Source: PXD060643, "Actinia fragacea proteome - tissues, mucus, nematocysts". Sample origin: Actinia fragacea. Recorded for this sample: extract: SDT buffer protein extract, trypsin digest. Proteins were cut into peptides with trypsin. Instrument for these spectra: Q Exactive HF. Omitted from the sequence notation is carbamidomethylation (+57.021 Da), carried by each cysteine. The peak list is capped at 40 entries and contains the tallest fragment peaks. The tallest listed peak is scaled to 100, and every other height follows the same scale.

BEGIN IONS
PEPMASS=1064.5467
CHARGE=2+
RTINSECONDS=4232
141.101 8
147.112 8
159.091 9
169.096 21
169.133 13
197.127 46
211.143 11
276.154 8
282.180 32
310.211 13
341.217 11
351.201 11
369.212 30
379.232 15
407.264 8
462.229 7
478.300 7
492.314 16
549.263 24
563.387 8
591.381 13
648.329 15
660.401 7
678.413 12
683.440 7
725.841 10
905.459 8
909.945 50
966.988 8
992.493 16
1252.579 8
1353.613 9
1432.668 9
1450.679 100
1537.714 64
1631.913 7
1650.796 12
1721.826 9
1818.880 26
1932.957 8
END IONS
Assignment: VPLPALSPTMESGSIVSWEK, 0.90
Chemical formula: C96H154N22O30S
Mass error: -6.3 ppm
Intensity explained: 93%
Bonds covered: 15 of 19
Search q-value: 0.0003
Protein match: Acetyltransferase component of pyruvate dehydrogenase complex (LOC116297632, A0A6P8I1U6)
Assigned peaks: 141.101 internal PA-CO, 147.112 y1, 159.091 immonium W, 169.096 internal PA, 169.133 a2, 197.127 b2, 211.143 internal PL, 276.154 y2, 282.180 internal LPA, 310.211 b3, 369.212 internal PALS, 379.232 internal PLPA, 407.264 b4, 462.229 y3, 478.300 b5, 492.314 internal PLPAL, 549.263 y4, 563.387 a6, 591.381 b6, 648.329 y5, 660.401 b7-H2O, 678.413 b7, 725.841 y13 2+, 905.459 y8, 909.945 y17 2+, 992.493 y9, 1252.579 y11, 1353.613 y12, 1432.668 y13-H2O, 1450.679 y13, 1537.714 y14, 1650.796 y15, 1721.826 y16, 1818.880 y17